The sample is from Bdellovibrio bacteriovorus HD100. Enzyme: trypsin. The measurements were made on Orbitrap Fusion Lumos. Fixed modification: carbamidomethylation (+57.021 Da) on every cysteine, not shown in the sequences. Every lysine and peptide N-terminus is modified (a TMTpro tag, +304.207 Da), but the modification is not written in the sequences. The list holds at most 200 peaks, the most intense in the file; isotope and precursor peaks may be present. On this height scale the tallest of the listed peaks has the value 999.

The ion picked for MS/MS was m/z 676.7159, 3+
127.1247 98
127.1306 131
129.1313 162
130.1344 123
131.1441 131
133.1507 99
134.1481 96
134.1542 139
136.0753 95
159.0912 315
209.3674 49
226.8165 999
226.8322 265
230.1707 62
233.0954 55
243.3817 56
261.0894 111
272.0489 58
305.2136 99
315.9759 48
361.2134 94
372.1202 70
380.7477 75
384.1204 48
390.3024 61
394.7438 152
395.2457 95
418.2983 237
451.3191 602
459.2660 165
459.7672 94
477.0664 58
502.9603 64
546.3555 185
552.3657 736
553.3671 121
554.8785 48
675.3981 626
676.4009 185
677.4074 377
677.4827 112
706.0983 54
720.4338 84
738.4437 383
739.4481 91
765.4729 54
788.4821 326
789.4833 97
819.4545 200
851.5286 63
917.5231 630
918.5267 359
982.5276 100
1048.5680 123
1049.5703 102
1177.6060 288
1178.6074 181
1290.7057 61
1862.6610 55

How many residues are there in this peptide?
It has 11 residues.

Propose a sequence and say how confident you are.
IQEIEMELWTK
Match probability: 0.99

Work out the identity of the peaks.
* 451.3191 = y(1)
* 552.3657 = y(2)
* 738.4437 = y(3)
* 851.5286 = y(4)
* 418.2983 = b(1)
* 546.3555 = b(2)
* 788.4821 = b(4)
* 917.5231 = b(5)
* 1048.5680 = b(6)
* 1177.6060 = b(7)
* 720.4338 = y(3)-H2O
* 361.2134 = y(3)-NH3++
* 390.3024 = a(1)
* 233.0954 = int(EM-CO)
* 261.0894 = int(EM)
* 159.0912 = Imm-W
* 305.2136 = intact tag
* 127.1247 = tag reporter
* 127.1306 = tag reporter
* 129.1313 = tag reporter
* 130.1344 = tag reporter
* 131.1441 = tag reporter
* 133.1507 = tag reporter
* 134.1481 = tag reporter
* 134.1542 = tag reporter
* 553.3671 = y(2) 13C
* 739.4481 = y(3) 13C
* 789.4833 = b(4) 13C
* 918.5267 = b(5) 13C
* 1049.5703 = b(6) 13C
* 1178.6074 = b(7) 13C

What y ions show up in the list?
y1, y2, y3 and y4.

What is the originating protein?
Ribonuclease Y 2 (rny2, Q6ML54), residues 60 to 70.

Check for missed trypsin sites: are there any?
No missed sites.

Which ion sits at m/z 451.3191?
m/z 451.3191 is assigned as y(1), that is, the last residue (K), charge 1+.